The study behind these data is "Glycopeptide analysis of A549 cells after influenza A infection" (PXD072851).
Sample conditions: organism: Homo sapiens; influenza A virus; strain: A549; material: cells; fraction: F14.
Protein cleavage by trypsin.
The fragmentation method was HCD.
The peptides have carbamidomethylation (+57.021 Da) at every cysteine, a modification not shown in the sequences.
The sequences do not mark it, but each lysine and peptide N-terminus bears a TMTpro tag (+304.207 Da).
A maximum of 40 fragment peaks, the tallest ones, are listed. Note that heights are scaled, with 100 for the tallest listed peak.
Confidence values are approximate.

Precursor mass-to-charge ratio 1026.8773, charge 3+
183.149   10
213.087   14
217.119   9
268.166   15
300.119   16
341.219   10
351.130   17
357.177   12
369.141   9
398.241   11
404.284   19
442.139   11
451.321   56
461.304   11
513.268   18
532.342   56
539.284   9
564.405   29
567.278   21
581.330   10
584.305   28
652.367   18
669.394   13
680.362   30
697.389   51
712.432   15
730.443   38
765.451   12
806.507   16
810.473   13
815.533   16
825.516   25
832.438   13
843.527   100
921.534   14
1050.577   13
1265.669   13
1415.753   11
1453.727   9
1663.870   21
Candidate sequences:
1. VGAPTIPDSCLPLGMSQEDNQLK - secure, 99%
PTMs: only the fixed ones | Formula: C120[13C]14H222N30[15N]4O43S2 | Precursor mass error: +2.5 ppm | Backbone bonds with an ion: 13 of 22 | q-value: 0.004 | Organism: Homo sapiens
Ions assigned:
m/z 451.321: y1
m/z 564.405: y2
m/z 806.507: y4
m/z 921.534: y5
m/z 1050.577: y6
m/z 1265.669: y8
m/z 1453.727: y10
m/z 1663.870: y12
m/z 832.438: y12²⁺
m/z 404.284: b1
m/z 461.304: b2
m/z 532.342: b3
m/z 730.443: b5
m/z 843.527: b6
m/z 1415.753: b11
m/z 712.432: b5-H2O
m/z 825.516: b6-H2O
m/z 815.533: a6
m/z 213.087: PD internal
m/z 268.166: PLG internal
m/z 300.119: PDS internal